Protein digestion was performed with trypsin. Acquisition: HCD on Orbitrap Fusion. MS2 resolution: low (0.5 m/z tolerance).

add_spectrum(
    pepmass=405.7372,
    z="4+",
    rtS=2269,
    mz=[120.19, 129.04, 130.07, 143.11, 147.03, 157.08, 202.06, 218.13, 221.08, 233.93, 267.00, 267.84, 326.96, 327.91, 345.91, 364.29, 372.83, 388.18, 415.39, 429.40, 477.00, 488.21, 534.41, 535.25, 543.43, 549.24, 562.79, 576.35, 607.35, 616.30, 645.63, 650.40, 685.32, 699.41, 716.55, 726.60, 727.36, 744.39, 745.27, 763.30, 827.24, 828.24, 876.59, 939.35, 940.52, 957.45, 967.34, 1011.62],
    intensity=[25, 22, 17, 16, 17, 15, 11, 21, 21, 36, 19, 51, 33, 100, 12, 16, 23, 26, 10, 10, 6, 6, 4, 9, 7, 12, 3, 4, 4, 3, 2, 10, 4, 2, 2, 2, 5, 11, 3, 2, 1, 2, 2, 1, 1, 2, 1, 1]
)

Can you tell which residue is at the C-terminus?
The residue is lysine (K).

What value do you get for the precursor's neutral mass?
1618.920 Da, obtained as 4 × (m/z − 1.00728).

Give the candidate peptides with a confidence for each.
* KEHVIHIIDFGLAK (99%)

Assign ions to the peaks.
120.19,imm. F
129.04,y1-H2O
147.03,y1
218.13,y2
372.83,b6^2+
388.18,y4
429.40,b7^2+
534.41,b9-H2O^2+
535.25,y5
543.43,b9^2+
607.35,b5
650.40,y6
727.36,b6-NH3
744.39,b6
745.27,b6 M+1
763.30,y7

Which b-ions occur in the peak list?
b5, b6, b7 and b9.

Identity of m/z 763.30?
m/z 763.30 corresponds to y7, i.e. the last 7 residues (IDFGLAK), charge 1+.

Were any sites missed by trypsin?
1 (after K1).

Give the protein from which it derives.
Casein kinase I isoform gamma-1 (Csnk1g1, Q8BTH8), residues 179 to 192.